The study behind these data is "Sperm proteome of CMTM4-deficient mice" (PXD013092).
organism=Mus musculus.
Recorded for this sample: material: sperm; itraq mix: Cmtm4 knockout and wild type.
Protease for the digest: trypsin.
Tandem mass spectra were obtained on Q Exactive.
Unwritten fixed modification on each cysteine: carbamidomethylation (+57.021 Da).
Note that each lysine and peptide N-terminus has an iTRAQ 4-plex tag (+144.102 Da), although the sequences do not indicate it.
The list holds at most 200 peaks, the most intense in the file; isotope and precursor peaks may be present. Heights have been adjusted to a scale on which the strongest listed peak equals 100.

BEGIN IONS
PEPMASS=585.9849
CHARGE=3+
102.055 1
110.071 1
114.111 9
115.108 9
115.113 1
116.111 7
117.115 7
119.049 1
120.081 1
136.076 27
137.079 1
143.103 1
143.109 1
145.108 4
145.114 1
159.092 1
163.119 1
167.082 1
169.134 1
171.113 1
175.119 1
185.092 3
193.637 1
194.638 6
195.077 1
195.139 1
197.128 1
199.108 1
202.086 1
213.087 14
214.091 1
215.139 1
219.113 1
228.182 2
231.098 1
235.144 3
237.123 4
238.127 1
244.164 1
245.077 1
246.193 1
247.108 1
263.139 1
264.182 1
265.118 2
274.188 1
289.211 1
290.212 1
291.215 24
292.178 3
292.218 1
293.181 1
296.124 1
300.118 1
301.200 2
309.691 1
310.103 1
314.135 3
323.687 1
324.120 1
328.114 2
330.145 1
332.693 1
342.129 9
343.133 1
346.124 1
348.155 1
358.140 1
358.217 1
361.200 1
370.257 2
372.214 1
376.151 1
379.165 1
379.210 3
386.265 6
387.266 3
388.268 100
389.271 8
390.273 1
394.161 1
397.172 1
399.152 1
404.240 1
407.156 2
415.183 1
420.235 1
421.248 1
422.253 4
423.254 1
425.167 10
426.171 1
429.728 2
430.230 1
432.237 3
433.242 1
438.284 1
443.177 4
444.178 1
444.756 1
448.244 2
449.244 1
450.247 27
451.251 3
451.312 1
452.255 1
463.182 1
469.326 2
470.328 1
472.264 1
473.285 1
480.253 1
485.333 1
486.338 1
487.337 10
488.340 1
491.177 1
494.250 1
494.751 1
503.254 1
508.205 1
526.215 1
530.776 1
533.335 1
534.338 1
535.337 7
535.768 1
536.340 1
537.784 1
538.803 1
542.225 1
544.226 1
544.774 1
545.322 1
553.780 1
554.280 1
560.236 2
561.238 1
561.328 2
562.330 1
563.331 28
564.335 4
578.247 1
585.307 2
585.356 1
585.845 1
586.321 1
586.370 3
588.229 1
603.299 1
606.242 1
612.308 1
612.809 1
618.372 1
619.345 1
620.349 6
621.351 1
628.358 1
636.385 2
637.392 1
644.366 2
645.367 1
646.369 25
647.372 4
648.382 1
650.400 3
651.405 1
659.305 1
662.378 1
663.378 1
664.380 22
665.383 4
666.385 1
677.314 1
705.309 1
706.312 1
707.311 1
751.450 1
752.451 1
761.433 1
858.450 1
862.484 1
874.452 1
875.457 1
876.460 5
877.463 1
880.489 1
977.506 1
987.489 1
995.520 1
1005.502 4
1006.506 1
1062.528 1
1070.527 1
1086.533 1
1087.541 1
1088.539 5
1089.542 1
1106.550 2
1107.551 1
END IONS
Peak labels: 291.215 = y1+; 388.268 = y2+; 194.638 = y2++; 487.337 = y3+; 650.400 = y4+; 751.450 = y5+; 880.489 = y6+; 995.520 = y7+; 292.178 = b1+; 379.210 = b2+; 450.247 = b3+; 563.331 = b4+; 664.380 = b5+; 761.433 = b6+; 876.460 = b7+; 1005.502 = b8+; 1106.550 = b9+; 274.188 = y1-NH3+; 370.257 = y2-H2O+; 469.326 = y3-H2O+; 862.484 = y6-H2O+; 977.506 = y7-H2O+; 537.784 = y8-H2O++; 361.200 = b2-H2O+; 432.237 = b3-H2O+; 545.322 = b4-H2O+; 646.369 = b5-H2O+; 858.450 = b7-H2O+; 987.489 = b8-H2O+; 1088.539 = b9-H2O+; 264.182 = a1+; 422.253 = a3+; 535.337 = a4+; 636.385 = a5+; 169.134 = int. VP-CO; 171.113 = int. TP-CO; 185.092 = int. PD-CO; 197.128 = int. VP; 199.108 = int. TP; 213.087 = int. PD; 215.139 = int. LT; 231.098 = int. ET; 235.144 = int. YV-CO; 237.123 = int. TY-CO; 245.077 = int. DE; 247.108 = int. TY-H2O; 263.139 = int. YV; 265.118 = int. TY; 296.124 = int. TPD-H2O; 314.135 = int. TPD; 324.120 = int. PDE-H2O; 328.114 = int. DET-H2O; 342.129 = int. PDE; 346.124 = int. DET; 376.151 = int. ETY-H2O; 394.161 = int. ETY; 443.177 = int. TPDE; 606.242 = int. PDETY; 705.309 = int. PDETYV; 102.055 = imm. E; 120.081 = imm. F; 136.076 = imm. Y; 145.108 = intact tag; 114.111 = tag reporter; 115.108 = tag reporter; 115.113 = tag reporter; 116.111 = tag reporter; 117.115 = tag reporter; 137.079 = imm. Y iso1; 195.139 = y2++ iso1; 214.091 = int. PD iso1; 238.127 = int. TY-CO iso1; 292.218 = y1+ iso1; 293.181 = b1+ iso1; 343.133 = int. PDE iso1; 389.271 = y2+ iso1; 390.273 = y2+ iso2; 423.254 = a3+ iso1; 433.242 = b3-H2O+ iso1; 444.178 = int. TPDE iso1; 451.251 = b3+ iso1; 452.255 = b3+ iso2; 470.328 = y3-H2O+ iso1; 488.340 = y3+ iso1; 536.340 = a4+ iso1; 564.335 = b4+ iso1; 637.392 = a5+ iso1; 647.372 = b5-H2O+ iso1; 651.405 = y4+ iso1; 665.383 = b5+ iso1; 666.385 = b5+ iso2; 752.451 = y5+ iso1; 877.463 = b7+ iso1; 1006.506 = b8+ iso1; 1089.542 = b9-H2O+ iso1; 1107.551 = b9+ iso1
Putative IDs: {"FSALTPDETYVPK": "99%"}
Modifications: only the fixed ones
Formula: C76[13C]6H126N16[15N]2O24
Calculated monoisotopic mass: 1754.9334 Da
Error: -0.3 ppm
Bonds covered: 12 of 12
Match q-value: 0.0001
From protein: Albumin (ALB, P02769)
Organism: Bos taurus
Neutral mass: 1754.933 Da
Cleavage: one end was not made by the enzyme
Residues whose order the peaks leave open: none